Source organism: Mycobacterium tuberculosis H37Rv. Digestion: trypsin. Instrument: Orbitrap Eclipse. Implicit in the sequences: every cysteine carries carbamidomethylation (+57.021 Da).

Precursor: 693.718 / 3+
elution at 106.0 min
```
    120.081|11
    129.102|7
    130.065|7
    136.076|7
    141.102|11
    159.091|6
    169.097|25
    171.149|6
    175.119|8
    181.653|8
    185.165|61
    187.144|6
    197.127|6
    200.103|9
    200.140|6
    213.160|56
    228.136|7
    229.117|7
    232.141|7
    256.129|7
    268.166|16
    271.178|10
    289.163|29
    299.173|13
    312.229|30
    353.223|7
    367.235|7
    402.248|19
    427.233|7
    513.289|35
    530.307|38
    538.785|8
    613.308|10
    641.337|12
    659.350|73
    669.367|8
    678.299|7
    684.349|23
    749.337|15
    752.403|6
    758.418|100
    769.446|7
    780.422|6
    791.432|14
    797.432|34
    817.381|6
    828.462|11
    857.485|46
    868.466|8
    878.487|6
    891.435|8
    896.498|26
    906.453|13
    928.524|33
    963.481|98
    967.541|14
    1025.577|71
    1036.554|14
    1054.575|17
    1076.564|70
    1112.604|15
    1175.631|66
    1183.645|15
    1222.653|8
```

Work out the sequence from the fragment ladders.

With m/z 693.718 and charge 3+, the precursor has a neutral mass of 2078.132 Da.

The y-ion series, read from the C-terminus, with a start of 19.018 (water plus a proton):
y1 175.119: +156.101 = R
y2 232.141: +57.022 = G
y3 289.163: +57.022 = G
y4 402.248: +113.085 = L/I
y5 530.307: +128.059 = Q
y6 659.350: +129.043 = E
y7 758.418: +99.068 = V
y8 857.485: +99.067 = V
y9 928.524: +71.039 = A
y10 1025.577: +97.053 = P
y11 1112.604: +87.027 = S
y12 1183.645: +71.041 = A
Beyond the last y ion, up to the whole peptide (MH+): 895.49 = a stretch that the mass alone does not identify

b-ion series, N-terminus onward, starting at 1.007 (a proton):
b ion 200.103: +199.096 = a gap that may be A + Q (this step gives no order)
b ion 299.173: +99.070 = V
b ion 427.233: +128.060 = Q
b ion 613.308: +186.075 = W
b ion 684.349: +71.041 = A
b ion 797.432: +113.083 = L/I
b ion 896.498: +99.066 = V
b ion 967.541: +71.043 = A
b ion 1054.575: +87.034 = S
b ion 1222.653: +168.078 = a gap that may be A + P (this step gives no order)

The steps fix [gap 199.096]VQWALVASPAVVEQLGGR, where a mass stands for residues that they leave open. Each L may be isoleucine.

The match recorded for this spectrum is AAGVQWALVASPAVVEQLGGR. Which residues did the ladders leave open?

Gap 199.096 -> AAG (199.096)
The whole peptide comes to 2078.127 Da, against 2078.132 measured.

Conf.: high
Fragment matches:
141.102: int(PA-CO)
159.091: immonium W
169.097: int(PA)
175.119: y1
185.165: int(LV-CO)
200.103: b3
200.140: int(VQ-CO)
213.160: int(LV)
228.136: int(VQ)
229.117: int(VE)
232.141: y2
256.129: int(ASP)
268.166: int(PAV)
271.178: a4
289.163: y3
299.173: b4
367.235: int(PAVV)
402.248: y4
427.233: b5
513.289: y10^2+
530.307: y5
613.308: b6
641.337: y6-H2O
659.350: y6
684.349: b7
758.418: y7
797.432: b8
857.485: y8
878.487: b9-H2O
896.498: b9
928.524: y9
967.541: b10
1025.577: y10
1036.554: b11-H2O
1054.575: b11
1112.604: y11
1183.645: y12
1222.653: b13